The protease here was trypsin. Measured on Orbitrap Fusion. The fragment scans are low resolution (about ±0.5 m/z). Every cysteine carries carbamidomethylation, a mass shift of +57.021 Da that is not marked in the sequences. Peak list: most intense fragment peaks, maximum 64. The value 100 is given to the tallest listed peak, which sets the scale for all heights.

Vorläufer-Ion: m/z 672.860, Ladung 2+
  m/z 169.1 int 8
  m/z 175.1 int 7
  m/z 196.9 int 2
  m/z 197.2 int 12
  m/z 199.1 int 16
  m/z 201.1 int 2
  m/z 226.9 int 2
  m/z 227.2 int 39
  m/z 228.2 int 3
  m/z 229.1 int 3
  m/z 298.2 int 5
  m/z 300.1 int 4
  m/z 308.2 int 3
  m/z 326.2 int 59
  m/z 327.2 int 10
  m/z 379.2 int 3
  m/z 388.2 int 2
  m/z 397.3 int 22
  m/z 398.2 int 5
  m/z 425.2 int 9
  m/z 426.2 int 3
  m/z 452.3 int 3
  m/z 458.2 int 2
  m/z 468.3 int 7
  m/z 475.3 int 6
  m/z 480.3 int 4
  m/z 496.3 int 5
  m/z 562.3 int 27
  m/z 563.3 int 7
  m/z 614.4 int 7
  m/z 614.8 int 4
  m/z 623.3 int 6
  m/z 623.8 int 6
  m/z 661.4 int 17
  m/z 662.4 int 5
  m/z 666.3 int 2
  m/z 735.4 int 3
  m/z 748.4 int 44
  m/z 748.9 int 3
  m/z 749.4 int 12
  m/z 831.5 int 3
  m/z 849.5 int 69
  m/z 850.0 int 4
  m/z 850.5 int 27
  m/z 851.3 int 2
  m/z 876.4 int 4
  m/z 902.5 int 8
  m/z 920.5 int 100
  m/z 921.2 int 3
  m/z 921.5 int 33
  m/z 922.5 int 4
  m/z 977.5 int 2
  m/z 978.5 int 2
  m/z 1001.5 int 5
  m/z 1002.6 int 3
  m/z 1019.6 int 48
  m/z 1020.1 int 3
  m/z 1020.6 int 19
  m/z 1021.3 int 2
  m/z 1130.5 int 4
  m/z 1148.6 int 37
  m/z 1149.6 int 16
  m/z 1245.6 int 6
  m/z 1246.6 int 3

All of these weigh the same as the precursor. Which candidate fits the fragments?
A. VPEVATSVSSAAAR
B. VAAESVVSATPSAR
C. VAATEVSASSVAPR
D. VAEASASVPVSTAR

A, that is, VPEVATSVSSAAAR.

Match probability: 99%
Matched peaks: a2 169.1, y1 175.1, b2 197.2, y2-NH3 229.1, a3 298.2, y3-NH3 300.1, b3-H2O 308.2, b3 326.2, y4 388.2, a4 397.3, b4 425.2, b4 iso1 426.2, y5-NH3 458.2, a5 468.3, y5 475.3, b5 496.3, y6 562.3, y6 iso1 563.3, y13++ 623.3, y7 661.4, y7 iso1 662.4, b7-H2O 666.3, y8 748.4, y9-H2O 831.5, y9 849.5, y10-H2O 902.5, y10 920.5, y11-H2O 1001.5, y11 1019.6, y12-H2O 1130.5, y12 1148.6, y12 iso1 1149.6, y13 1245.6, y13 iso1 1246.6